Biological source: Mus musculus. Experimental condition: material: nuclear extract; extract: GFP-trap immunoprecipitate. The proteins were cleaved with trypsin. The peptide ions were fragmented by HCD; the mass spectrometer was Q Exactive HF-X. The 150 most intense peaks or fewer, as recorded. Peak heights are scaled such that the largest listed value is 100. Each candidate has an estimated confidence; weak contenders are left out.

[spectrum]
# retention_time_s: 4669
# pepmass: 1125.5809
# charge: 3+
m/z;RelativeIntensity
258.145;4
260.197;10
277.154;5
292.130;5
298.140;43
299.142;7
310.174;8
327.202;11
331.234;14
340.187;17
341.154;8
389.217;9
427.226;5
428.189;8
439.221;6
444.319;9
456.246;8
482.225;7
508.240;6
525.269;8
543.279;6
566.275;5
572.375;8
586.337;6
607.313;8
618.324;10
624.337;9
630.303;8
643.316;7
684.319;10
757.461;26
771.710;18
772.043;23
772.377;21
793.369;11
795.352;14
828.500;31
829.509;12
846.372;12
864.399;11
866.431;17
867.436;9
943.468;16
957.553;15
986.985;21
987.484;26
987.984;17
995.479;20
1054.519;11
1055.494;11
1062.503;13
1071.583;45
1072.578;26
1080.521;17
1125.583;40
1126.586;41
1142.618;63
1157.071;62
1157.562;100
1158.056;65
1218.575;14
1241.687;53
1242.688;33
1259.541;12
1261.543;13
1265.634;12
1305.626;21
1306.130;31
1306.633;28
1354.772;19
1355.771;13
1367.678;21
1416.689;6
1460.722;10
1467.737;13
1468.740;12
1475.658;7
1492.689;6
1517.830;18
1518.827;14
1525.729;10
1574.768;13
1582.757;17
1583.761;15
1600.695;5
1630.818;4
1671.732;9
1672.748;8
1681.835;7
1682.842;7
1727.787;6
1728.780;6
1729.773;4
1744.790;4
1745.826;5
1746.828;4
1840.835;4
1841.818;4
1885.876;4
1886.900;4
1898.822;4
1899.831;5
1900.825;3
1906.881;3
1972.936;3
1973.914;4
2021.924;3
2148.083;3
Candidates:
- QVVESVGNQMGVGKESDIYIVANEAGQQLALK	secure
PTMs: none | Explained intensity: 33% | Bond coverage: 14 of 31 | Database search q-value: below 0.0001 | Protein: Serine/threonine-protein kinase RIO2 (Riok2, Q9CQS5) | Location: 92-123 | Taxon: Mus musculus | Measured neutral mass: 3373.721 Da
Annotated peaks: y2 = 260.197 | b3-NH3 = 310.174 | b3 = 327.202 | y3 = 331.234 | b4-NH3 = 439.221 | y4 = 444.319 | b4 = 456.246 | b5-H2O = 525.269 | b5 = 543.279 | y5 = 572.375 | b6-H2O = 624.337 | y7 = 757.461 | y8 = 828.500 | y8 isotope = 829.509 | b17-NH3++ = 864.399 | b10-NH3 = 1055.494 | y10 = 1071.583 | y10 isotope = 1072.578 | p+++ = 1125.583 | y11 = 1142.618 | y12 = 1241.687 | y12 isotope = 1242.688 | y13 = 1354.772 | y13 isotope = 1355.771 | y14 = 1517.830 | y14 isotope = 1518.827 | b15-NH3 = 1525.729 | b17-NH3 = 1727.787 | b17-NH3 isotope = 1728.780 | b17-NH3 2nd isotope = 1729.773